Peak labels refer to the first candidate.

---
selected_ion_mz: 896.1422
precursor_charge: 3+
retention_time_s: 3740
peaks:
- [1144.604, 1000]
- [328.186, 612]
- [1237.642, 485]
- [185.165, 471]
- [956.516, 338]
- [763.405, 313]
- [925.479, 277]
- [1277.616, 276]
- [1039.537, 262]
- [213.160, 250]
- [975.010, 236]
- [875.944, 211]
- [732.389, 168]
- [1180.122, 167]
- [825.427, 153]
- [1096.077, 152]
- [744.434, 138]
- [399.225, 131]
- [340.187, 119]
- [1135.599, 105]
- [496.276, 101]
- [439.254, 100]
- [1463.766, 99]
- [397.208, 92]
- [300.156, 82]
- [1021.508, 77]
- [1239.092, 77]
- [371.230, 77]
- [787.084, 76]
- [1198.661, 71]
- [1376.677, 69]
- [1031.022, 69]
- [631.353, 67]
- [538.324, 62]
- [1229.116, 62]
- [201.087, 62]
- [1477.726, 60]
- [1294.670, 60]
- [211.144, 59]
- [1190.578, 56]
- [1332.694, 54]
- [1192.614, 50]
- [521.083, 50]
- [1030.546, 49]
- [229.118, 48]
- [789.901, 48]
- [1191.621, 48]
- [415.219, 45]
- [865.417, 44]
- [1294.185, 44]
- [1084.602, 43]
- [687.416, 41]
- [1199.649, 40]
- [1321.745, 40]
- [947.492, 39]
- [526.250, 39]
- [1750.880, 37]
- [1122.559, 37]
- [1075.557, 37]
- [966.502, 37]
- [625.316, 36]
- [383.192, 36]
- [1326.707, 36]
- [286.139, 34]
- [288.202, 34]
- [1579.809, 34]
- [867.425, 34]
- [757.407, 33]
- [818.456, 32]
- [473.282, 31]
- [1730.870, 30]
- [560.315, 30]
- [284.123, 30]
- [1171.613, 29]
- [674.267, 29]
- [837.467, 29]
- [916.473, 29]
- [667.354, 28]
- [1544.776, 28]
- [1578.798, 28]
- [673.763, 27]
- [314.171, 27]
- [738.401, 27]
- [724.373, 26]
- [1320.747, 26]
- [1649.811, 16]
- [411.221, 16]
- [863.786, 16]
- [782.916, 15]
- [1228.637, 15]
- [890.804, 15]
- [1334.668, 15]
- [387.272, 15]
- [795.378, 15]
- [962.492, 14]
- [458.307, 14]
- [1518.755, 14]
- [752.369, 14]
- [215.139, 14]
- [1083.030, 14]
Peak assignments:
m/z 185.17: a2
m/z 211.14: internal PI
m/z 213.16: b2
m/z 229.12: internal LD
m/z 284.12: internal DAP
m/z 300.16: internal LDA
m/z 328.19: b3
m/z 340.19: internal PIE
m/z 371.23: a4
m/z 397.21: internal LDAP
m/z 399.23: b4
m/z 411.22: internal APIE
m/z 439.25: internal PIEV
m/z 473.28: y4
m/z 496.28: b5
m/z 538.32: internal PIEVV
m/z 560.32: y5
m/z 631.35: y6
m/z 732.39: y13^2
m/z 738.40: b7
m/z 744.43: y7
m/z 787.08: y22^3
m/z 789.90: y14^2
m/z 825.43: y15^2
m/z 837.47: b8
m/z 867.43: y16-NH3^2
m/z 875.94: y16^2
m/z 916.47: y17-H2O^2
m/z 925.48: y17^2
m/z 956.52: y9
m/z 966.50: y18-NH3^2
m/z 975.01: y18^2
m/z 1031.02: y19-NH3^2
m/z 1039.54: y19^2
m/z 1084.60: y10
m/z 1096.08: y20^2
m/z 1135.60: y21-H2O^2
m/z 1144.60: y21^2
m/z 1171.61: y22-NH3^2
m/z 1180.12: y22^2
m/z 1198.66: y11
m/z 1228.64: y23-H2O^2
m/z 1229.12: y23-NH3^2
m/z 1237.64: y23^2
m/z 1294.19: y24^2
m/z 1326.71: y12
m/z 1463.77: y13
m/z 1578.80: y14
m/z 1579.81: y14 M+1
m/z 1750.88: y16
Best hit: VLDAPIEVVTADHQNKPDIASNIAR (99%)
Mods: none
Formula: C116H192N34O39
Precursor mass error: -1.4 ppm
Bond coverage: 20 of 24
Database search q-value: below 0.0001
Protein match: Amino acid/amide ABC transporter substrate-binding protein, HAAT family (Pden_1717, A1B2S0)
Position in protein: 62-86

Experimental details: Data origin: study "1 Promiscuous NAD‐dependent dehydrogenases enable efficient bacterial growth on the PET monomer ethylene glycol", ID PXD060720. Organism(s): Paracoccus denitrificans SD1. The study asks which enzymes let Paracoccus denitrificans grow on the PET monomer ethylene glycol. Label-free whole-cell proteomics compared cells grown on ethylene glycol with cells grown on glyoxylate, and also profiled laboratory-evolved strains grown on ethylene glycol. Conditions of this sample: material: cells. Protein cleavage by trypsin. MS instrument: Orbitrap Exploris 480 | fragmentation: HCD.